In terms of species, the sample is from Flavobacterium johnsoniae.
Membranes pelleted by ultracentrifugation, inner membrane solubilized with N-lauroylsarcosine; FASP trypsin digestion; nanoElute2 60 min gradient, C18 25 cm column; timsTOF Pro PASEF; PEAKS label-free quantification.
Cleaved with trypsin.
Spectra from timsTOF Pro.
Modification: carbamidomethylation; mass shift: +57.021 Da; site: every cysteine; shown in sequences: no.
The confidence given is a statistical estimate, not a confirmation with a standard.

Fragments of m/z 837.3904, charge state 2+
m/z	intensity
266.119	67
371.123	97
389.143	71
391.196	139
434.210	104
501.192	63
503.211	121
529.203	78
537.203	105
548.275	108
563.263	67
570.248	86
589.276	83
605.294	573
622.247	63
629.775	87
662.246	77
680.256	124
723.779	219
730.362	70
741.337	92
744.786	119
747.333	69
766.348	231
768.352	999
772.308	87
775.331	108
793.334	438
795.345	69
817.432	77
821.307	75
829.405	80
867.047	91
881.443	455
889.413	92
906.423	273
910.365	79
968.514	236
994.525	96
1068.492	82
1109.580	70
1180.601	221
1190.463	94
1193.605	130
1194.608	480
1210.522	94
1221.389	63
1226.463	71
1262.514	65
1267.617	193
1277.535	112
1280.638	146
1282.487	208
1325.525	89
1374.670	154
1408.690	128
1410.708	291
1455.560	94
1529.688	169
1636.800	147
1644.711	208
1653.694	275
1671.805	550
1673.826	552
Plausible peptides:
* GSFDSADLIYGGDTQK - near certain, 99%
PTMs: none
Share of listed intensity explained: 36%
Bond coverage: 8 of 15
Protein match: RagB/SusD domain protein (Fjoh_0404, A5FMX2)
Residues: 194-209
Organism: Flavobacterium johnsoniae
Observed mass: 1672.766 Da
Order taken from the database: G1-S2, F3-D4, A6-D7, G12-K16
Peak annotations: y5+ 548.275, y6+ 605.294, y7+ 768.352, y8+ 881.443, y9+ 994.525, y11+ 1180.601, y12+ 1267.617, y14+ 1529.688, b7+ 680.256, b8+ 793.334, b9+ 906.423, b4-H2O+ 389.143, b7-H2O+ 662.246, b8-H2O+ 775.331